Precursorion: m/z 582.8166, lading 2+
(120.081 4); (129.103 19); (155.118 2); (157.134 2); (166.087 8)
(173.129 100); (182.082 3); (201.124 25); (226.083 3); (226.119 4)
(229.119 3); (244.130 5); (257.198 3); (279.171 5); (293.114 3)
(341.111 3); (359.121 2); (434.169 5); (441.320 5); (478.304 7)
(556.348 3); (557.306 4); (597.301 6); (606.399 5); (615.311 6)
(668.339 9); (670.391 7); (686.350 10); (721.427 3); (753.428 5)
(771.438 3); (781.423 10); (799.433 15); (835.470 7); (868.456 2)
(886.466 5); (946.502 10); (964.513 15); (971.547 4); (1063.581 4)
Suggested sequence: TVENDKKALF
Match confidence: firm
Could also be: none
Calculated monoisotopic mass: 1163.6186 Da
Mass error: +0.0 ppm
Explained intensity: 64%
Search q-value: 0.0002
Protein: Ribosome production factor 2 homolog (Y54E10A.10, Q9N3F0)
Species: Caenorhabditis elegans
Precursor neutral mass: 1163.619 Da
Peak assignments: 173.129: a2, 201.124: b2, 964.513: y8, 946.502: y8-H2O, 166.087: y1, 478.304: y4, 835.470: y7, 606.399: y5, 279.171: y2, 244.130: internal DK, 441.320: internal KKAL, 886.466: b8, 120.081: immonium F, 1063.581: y9, 721.427: y6, 341.111: internal END-H2O, 229.119: internal VE, 257.198: internal KK, 868.456: b8-H2O, 359.121: internal END

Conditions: The biological source of the sample is Caenorhabditis elegans. Experimental condition: strain: syp-4::ha(ie29); gfp::cosa-1(meIs8); genotype: HA-tagged SYP-4, GFP-tagged COSA-1; material: meiotic nuclei from germline; time: young adult (48 hours after L1); medium: peptone-enriched nematode growth medium with E. coli OP50; treatment: bait: anti-HA antibody (SYP-4::HA); extract: anti-HA immunoprecipitation, in-gel digestion. Protease used: chymotrypsin.